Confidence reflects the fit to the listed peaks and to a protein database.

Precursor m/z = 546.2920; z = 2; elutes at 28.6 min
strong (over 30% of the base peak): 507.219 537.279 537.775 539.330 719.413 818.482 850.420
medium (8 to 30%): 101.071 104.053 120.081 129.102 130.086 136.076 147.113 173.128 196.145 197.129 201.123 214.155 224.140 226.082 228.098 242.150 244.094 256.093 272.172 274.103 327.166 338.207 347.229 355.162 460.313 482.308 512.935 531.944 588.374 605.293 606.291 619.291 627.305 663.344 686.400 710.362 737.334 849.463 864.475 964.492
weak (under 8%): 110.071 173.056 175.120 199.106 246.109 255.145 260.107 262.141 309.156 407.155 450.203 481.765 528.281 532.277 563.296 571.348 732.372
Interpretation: DGTVMQISLK (99%)
Modifications: none
Elemental formula: C46H82N12O16S
Theoretical neutral mass: 1090.5692 Da
Taxon: Cellulophaga lytica
Order taken from the database: D1-G2, S8-L9
Assigned peaks: 101.071 imm Q | 104.053 imm M | 129.102 y1-H2O | 130.086 y1-NH3 | 147.113 y1 | 173.056 b2 | 246.109 a3 | 256.093 b3-H2O | 274.103 b3 | 347.229 y3 | 355.162 b4-H2O | 460.313 y4 | 537.775 prec-NH3^2 | 571.348 y5-NH3 | 588.374 y5 | 719.413 y6 | 818.482 y7

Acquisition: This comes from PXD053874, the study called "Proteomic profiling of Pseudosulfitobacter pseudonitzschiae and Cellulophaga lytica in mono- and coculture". The study covers Cellulophaga lytica and Pseudosulfitobacter pseudonitzschiae. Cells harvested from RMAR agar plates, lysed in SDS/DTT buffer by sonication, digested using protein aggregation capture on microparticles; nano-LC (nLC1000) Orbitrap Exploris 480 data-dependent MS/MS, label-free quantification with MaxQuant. Recorded for this sample: material: cells from agar colonies; medium: RMAR agar (1.2% agar). For digestion, trypsin was used. Fragmentation was carried out by HCD, with Orbitrap Exploris 480 as the instrument.